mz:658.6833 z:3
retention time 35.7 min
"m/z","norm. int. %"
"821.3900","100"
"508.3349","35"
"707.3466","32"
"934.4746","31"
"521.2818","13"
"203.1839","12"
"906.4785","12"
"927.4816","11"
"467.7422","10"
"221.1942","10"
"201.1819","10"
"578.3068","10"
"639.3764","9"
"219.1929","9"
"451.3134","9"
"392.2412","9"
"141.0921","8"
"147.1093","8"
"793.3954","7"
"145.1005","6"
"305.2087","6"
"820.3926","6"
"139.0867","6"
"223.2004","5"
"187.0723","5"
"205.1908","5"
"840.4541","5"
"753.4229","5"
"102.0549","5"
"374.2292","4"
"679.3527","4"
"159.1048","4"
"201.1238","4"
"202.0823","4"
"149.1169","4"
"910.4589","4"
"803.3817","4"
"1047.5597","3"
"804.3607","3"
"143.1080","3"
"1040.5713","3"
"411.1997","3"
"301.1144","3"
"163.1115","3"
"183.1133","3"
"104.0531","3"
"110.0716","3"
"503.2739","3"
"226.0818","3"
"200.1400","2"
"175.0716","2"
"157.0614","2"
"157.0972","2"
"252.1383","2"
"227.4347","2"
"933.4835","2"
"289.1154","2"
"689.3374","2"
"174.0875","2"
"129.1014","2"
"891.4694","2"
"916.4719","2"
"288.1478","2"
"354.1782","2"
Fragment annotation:
451.3134	y1 +K(itraq8)
508.3349	y2 +G
639.3764	y3 +M
753.4229	y4 +N
840.4541	y5 +S
927.4816	y6 +S
1040.5713	y7 +I
392.2412	b1 +(itraq8)-S
521.2818	b2 +E
578.3068	b3 +G
707.3466	b4 +E
821.3900	b5 +N
934.4746	b6 +I
1047.5597	b7 +I
910.4589	y6-17
503.2739	b2-18
689.3374	b4-18
803.3817	b5-18
804.3607	b5-17
916.4719	b6-18
679.3527	a4
793.3954	a5
906.4785	a6
157.0614	int(SS-18)
174.0875	int(SN-28)
175.0716	int(SS)
183.1133	int(IS-18)
187.0723	int(EG)
201.1238	int(IS)
202.0823	int(SN)
301.1144	int(GEN)
102.0549	Imm-E
104.0531	Imm-M
305.2087	cleaved tag
Sequences that fit:
#1 (itraq8)-SEGENIISSNMGK(itraq8) [0.99]
Chemical formula: C68[13C]14H140N22[15N]2O29S
Error: -3.5 ppm
Share of listed intensity explained: 71%
Measured neutral mass: 1973.028 Da

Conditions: The sample was sourced from Capra hircus. Recorded for this sample: strain: Anhui white goat; material: ovary; itraq mix: prepubertal and pubertal ovaries. Proteins were digested with trypsin. Data were collected on Q Exactive HF.